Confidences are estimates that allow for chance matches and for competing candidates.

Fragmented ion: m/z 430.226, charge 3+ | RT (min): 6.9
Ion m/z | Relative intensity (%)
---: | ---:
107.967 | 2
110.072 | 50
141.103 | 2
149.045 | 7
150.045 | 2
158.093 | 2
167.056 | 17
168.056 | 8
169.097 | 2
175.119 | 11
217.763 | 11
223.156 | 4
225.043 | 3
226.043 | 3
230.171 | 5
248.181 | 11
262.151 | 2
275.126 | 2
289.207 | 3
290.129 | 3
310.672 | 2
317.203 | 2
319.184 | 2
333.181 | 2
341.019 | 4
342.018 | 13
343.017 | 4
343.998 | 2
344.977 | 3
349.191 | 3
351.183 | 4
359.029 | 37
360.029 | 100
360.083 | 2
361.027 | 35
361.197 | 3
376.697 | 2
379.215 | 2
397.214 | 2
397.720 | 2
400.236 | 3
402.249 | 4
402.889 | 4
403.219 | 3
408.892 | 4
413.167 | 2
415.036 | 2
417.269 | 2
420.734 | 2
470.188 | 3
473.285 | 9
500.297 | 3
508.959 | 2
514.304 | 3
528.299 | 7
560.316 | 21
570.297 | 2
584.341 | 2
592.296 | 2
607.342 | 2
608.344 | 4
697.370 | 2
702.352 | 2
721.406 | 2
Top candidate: [+229.1629]-SM[+15.9949]QHSANLR, probability 99%
PTMs: a TMT 6/10/11-plex tag on the N-terminus and oxidation on M2 | Formula: C49[13C]4H90N17[15N]O17S | Calculated monoisotopic mass: 1287.6557 Da | Matched intensity: 27% | Bond coverage: 6 of 8 | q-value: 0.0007 | Protein match: Nebulette (Nebl, D4A164) | Location: 948-956 | Stretches of unproven order: M2-Q3, N7-L8
Peak identities: 110.072 is immonium H | 158.093 is y1-NH3 | 175.119 is y1 | 230.171 is tag ion | 289.207 is a1 | 317.203 is b1 | 349.191 is y6++ | 402.249 is y3 | 408.892 is p-CH4SO+++ | 473.285 is y4 | 528.299 is b3-CH4SO | 560.316 is y5 | 592.296 is b3 | 697.370 is y6

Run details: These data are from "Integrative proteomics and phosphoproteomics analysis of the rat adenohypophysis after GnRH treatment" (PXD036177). Sample origin: Rattus norvegicus. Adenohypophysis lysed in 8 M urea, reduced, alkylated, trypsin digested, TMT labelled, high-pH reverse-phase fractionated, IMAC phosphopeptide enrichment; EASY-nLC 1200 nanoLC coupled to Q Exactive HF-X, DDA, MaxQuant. The sample: material: adenohypophysis; multiplexed conditions: negative control and GnRH (gonadorelin) treated. The peptides come from proteins digested with trypsin. Peptide fragmentation: HCD.